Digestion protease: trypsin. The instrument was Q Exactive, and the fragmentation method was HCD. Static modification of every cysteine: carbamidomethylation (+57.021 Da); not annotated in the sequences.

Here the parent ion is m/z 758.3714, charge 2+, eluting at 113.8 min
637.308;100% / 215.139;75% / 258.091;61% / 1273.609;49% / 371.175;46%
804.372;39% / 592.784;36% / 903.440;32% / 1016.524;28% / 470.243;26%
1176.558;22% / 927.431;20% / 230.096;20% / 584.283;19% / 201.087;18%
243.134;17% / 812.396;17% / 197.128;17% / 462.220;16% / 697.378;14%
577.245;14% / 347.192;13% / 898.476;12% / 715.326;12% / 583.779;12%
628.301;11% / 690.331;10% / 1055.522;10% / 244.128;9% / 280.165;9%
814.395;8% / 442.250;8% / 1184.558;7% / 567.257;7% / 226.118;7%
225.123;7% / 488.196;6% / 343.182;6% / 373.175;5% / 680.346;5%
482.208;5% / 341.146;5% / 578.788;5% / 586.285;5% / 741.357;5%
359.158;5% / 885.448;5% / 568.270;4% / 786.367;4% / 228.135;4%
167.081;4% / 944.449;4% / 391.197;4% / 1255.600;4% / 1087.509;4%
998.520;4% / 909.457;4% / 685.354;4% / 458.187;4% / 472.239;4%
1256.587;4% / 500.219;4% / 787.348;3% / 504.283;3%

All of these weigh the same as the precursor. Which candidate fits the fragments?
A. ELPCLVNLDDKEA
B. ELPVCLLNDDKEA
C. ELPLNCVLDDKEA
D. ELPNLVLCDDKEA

Answer: A, ELPCLVNLDDKEA. The counts of b and y ions that match are 12 for A, 8 for B, 8 for C and 7 for D.

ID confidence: 0.99
Labelled peaks:
637.31  y11²⁺
215.14  a2
258.09  int PC
1273.61  y11
371.18  int LPC
804.37  y7
903.44  y8
1016.52  y9
470.24  int PCLV
1176.56  y10
230.10  int PC-CO
584.28  int PCLVN
201.09  y2-H2O
243.13  b2
462.22  y4
577.25  y5
347.19  y3
628.30  y11-H2O²⁺
690.33  y6
244.13  int DK
225.12  b2-H2O
488.20  int DDKE
373.18  int DKE
482.21  b4-H2O
359.16  int DDK
786.37  y7-H2O
228.14  int NL
1255.60  y11-H2O
998.52  y9-H2O
458.19  int NLDD
472.24  int LDDK
1256.59  y11-NH3
500.22  b4
787.35  y7-NH3